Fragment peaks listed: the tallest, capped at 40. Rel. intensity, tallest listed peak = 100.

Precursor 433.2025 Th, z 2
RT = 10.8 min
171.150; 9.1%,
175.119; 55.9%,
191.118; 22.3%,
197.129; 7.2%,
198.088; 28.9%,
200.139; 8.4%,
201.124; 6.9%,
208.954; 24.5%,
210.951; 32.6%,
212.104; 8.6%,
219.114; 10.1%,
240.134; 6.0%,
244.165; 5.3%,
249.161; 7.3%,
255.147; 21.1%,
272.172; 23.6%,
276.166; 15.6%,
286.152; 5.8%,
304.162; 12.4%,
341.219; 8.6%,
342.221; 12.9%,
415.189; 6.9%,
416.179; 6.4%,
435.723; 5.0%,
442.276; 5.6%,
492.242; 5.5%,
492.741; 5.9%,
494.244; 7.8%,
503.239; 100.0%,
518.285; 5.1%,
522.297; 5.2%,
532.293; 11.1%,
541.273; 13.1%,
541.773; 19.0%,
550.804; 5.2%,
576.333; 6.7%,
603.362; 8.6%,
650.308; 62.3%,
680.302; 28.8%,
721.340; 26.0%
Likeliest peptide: GSAFAC(+57.02)PR (prob. 98%)
Modified residues: carbamidomethylation on C6
Calculated mass: 864.3912 Da
Annotated peaks: {"175.119": "y1", "191.118": "int. AF-CO", "198.088": "b3-H2O", "219.114": "int. AF", "255.147": "y2-NH3", "272.172": "y2", "503.239": "y4", "650.308": "y5", "721.340": "y6"}

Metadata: The analysed material came from Mustela nigripes. Sample conditions: material: semen (pooled by diet group); method: C18 nanoLC 60 min, Orbitrap Exploris 480, data-dependent acquisition. For digestion, trypsin was used.